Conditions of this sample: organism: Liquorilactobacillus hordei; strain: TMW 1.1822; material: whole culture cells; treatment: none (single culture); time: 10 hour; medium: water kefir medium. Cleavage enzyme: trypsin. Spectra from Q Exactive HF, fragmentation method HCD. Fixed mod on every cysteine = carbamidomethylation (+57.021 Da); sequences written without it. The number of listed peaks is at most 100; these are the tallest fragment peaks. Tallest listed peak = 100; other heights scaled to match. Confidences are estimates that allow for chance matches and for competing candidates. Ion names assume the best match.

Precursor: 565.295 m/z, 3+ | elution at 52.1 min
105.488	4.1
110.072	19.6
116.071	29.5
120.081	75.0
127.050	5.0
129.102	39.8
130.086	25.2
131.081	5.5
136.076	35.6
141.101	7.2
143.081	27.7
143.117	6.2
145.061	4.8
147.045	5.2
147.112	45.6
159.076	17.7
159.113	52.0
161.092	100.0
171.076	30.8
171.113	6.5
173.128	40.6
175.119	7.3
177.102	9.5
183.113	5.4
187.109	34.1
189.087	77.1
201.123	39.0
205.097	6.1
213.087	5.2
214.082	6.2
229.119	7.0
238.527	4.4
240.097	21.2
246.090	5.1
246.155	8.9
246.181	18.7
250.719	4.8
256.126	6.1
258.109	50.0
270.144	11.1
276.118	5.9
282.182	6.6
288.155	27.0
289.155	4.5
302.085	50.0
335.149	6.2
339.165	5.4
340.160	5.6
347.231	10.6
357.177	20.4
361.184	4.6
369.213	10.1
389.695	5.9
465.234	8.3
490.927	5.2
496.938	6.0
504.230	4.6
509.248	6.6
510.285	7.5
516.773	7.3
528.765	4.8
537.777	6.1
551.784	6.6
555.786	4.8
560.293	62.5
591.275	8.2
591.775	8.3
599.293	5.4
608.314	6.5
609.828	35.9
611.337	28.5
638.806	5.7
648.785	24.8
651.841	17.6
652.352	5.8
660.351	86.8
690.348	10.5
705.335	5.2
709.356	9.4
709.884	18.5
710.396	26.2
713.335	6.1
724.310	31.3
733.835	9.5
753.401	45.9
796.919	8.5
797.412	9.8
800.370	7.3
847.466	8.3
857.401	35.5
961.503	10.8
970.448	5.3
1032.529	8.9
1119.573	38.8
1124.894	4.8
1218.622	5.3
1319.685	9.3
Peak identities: imm H (110.07) | y1-H2O (129.10) | y1-NH3 (130.09) | internal SA-CO (131.08) | imm Y (136.08) | y1 (147.11) | internal SA (159.08) | internal SV-CO (159.11) | a2 (161.09) | b2-H2O (171.08) | internal VT-CO (173.13) | internal VT-H2O (183.11) | internal SV (187.11) | b2 (189.09) | internal VT (201.12) | y2 (246.18) | b3-H2O (258.11) | internal SVT-H2O (270.14) | b3 (276.12) | internal SVT (288.16) | y3 (347.23) | b4-H2O (357.18) | internal VTYT (465.23) | y4 (510.29) | y9²⁺ (516.77) | y10-NH3²⁺ (551.78) | y10²⁺ (560.29) | y11²⁺ (609.83) | y5 (611.34) | y12-NH3²⁺ (651.84) | y12²⁺ (660.35) | y13²⁺ (709.88) | y6 (710.40) | y14²⁺ (753.40) | y15²⁺ (796.92) | y7 (847.47) | y8 (961.50) | y9 (1032.53) | y10 (1119.57) | y12 (1319.69)
Best candidate: TSSVTVSANHVTYTVK (confident)
Modified residues: none
Molecular formula: C73H120N20O26
Share of listed intensity explained: 66%
Cleavages seen: 15 of 15
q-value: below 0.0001
Protein match: Peptidoglycan endopeptidase (BSQ49_11125, A0A3S6QRJ6)
Residues: 168-183
Taxon: Liquorilactobacillus hordei
Stretches of unproven order: none